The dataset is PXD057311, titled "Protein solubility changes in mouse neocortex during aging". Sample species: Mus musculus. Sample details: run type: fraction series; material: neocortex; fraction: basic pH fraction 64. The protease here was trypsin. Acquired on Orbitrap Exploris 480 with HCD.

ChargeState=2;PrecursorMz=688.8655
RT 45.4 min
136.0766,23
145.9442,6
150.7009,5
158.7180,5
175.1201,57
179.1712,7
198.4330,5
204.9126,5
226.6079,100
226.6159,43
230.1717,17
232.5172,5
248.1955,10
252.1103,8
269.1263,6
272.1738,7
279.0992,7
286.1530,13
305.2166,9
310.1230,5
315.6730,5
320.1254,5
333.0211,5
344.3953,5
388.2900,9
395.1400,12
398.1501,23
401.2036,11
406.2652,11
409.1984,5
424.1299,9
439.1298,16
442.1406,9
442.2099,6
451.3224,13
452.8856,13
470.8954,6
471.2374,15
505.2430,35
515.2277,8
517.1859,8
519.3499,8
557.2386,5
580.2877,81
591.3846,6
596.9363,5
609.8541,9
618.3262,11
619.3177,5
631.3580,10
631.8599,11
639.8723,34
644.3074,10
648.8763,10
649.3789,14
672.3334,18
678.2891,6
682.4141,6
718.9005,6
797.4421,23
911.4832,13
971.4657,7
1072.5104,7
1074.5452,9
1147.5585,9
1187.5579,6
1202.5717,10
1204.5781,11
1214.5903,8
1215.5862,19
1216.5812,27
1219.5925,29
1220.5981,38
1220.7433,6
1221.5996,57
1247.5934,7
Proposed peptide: [+304.2071]-TLYDNYQR (99%)
Calculated mass: 1375.7057 Da
Precursor error: +7.8 ppm
Share of listed intensity explained: 24%
Protein's organism: Mus musculus
Residues whose order the peaks leave open: none
Peak identities: 136.0766 Y immonium | 175.1201 y1 | 286.1530 y2-NH3 | 305.2166 cleaved tag | 406.2652 b1 | 519.3499 b2 | 580.2877 y4 | 678.2891 y5-NH3 | 682.4141 b3 | 797.4421 b4 | 911.4832 b5 | 971.4657 y7 | 1074.5452 b6